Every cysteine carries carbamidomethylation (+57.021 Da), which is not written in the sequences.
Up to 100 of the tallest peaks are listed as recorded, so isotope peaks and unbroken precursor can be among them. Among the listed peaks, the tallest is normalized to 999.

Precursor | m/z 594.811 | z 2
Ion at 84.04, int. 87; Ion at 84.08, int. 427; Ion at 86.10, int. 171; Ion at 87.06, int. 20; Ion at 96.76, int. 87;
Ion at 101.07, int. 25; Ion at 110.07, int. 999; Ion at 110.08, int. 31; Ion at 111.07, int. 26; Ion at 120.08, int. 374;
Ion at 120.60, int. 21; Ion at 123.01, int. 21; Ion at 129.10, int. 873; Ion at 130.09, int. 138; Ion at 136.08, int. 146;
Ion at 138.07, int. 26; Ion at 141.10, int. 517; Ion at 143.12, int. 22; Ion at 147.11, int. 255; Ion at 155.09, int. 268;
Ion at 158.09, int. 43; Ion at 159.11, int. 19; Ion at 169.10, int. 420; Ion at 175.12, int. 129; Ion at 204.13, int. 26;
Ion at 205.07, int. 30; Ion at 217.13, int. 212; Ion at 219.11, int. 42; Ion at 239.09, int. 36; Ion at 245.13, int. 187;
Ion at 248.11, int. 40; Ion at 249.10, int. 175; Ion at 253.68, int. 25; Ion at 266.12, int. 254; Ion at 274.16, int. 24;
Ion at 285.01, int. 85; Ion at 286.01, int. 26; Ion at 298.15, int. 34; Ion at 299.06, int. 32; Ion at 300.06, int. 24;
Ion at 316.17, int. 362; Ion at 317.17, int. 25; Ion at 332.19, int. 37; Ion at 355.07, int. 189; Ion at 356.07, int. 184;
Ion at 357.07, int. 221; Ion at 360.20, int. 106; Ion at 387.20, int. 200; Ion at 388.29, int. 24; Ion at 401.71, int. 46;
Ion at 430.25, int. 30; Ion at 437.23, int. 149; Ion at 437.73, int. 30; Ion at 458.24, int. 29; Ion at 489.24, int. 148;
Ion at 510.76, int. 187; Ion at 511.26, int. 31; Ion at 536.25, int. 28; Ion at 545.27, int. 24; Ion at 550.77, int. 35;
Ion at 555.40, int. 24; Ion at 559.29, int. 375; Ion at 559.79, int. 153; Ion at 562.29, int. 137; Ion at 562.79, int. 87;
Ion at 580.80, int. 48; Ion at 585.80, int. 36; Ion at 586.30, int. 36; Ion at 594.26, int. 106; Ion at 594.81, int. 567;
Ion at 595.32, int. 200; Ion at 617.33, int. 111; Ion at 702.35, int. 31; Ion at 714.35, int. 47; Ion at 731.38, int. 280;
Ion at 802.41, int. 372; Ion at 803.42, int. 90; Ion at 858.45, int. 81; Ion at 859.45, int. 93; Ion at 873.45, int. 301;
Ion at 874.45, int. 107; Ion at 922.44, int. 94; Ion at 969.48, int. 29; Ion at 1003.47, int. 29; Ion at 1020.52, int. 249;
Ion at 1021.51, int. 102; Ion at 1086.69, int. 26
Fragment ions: y1 +R = 175.12; y3 +NA = 360.20; y4 +E = 489.24; y5 +K = 617.33; y6 +N = 731.38; y7 +A = 802.41; y7²⁺ = 401.71; y8 +A = 873.45; y8²⁺ = 437.23; y9 +F = 1020.52; y9²⁺ = 510.76; y10²⁺ +P = 559.29; b2 +AP = 169.10; b3 +F = 316.17; b4 +A = 387.20; b5 +A = 458.24; y1-NH3 = 158.09; y6-NH3 = 714.35; y10-NH3²⁺ = 550.77; b3-H2O = 298.15; a2 = 141.10; a5 = 430.25; parent-H2O²⁺ = 585.80; parent-NH3²⁺ = 586.30; parent²⁺ = 594.81; internal PF-CO = 217.13; internal FA = 219.11; internal PF = 245.13; E-H2O immonium = 84.04; K-NH3 immonium = 84.08; N immonium = 87.06; F immonium = 120.08; b3+i = 317.17; y8²⁺+i = 437.73; y10²⁺+i = 559.79; y7+i = 803.42; y8+i = 874.45
Sequence: APFAANKENAR
P(correct): 99%
Calculated mass: 1187.6047 Da | Intensity explained: 53% | Measured neutral mass: 1187.607 Da | Stretches of unproven order: N9-A10

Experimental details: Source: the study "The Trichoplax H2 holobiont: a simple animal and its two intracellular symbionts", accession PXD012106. The sample comes from Trichoplax sp. H2. Conditions of this sample: material: whole animals. Enzymatic digestion was performed using trypsin. Tandem mass spectra were obtained on Q Exactive by means of HCD fragmentation.